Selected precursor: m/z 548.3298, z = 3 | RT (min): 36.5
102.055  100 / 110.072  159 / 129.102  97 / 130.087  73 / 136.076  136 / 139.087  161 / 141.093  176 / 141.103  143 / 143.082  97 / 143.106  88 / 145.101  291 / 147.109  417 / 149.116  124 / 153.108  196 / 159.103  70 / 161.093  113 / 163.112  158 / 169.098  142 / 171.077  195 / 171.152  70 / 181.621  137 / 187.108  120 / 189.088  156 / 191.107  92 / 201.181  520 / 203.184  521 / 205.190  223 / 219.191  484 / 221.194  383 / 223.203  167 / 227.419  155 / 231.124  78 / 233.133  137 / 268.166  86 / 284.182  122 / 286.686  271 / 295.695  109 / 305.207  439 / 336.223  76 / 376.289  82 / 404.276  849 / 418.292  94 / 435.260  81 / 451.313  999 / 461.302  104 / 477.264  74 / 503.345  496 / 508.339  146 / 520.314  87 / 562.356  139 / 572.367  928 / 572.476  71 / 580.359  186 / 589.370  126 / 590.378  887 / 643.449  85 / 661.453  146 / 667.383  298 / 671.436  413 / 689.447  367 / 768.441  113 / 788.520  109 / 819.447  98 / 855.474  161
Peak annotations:
451.31: y1
580.36: y2
667.38: y3
768.44: y4
855.47: y5
404.28: b1
503.35: b2
590.38: b3
689.45: b4
788.52: b5
562.36: y2-H2O
572.37: b3-H2O
671.44: b4-H2O
376.29: a1
661.45: a4
161.09: internal ST-CO
169.10: internal VS-H2O
171.08: internal ST-H2O
187.11: internal VS
189.09: internal ST
102.06: Imm-E
Potential peptides:
  [+304.2054]-VVSVVSTSEK[+304.2054] - 0.99
Calculated mass: 1641.9763 Da
Mass error: -5.3 ppm
Bonds covered: 9 of 9
Protein match: AT-rich interactive domain-containing protein 4A (ARID4A, A0A452FIV6)
Residues: 177-186

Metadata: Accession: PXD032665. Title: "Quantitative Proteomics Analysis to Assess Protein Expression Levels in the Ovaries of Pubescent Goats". Species sampled: Capra hircus. Experimental condition: strain: Anhui white goat; material: ovary; itraq mix: prepubertal and pubertal ovaries. Digested with trypsin. The peptides were measured on Q Exactive HF.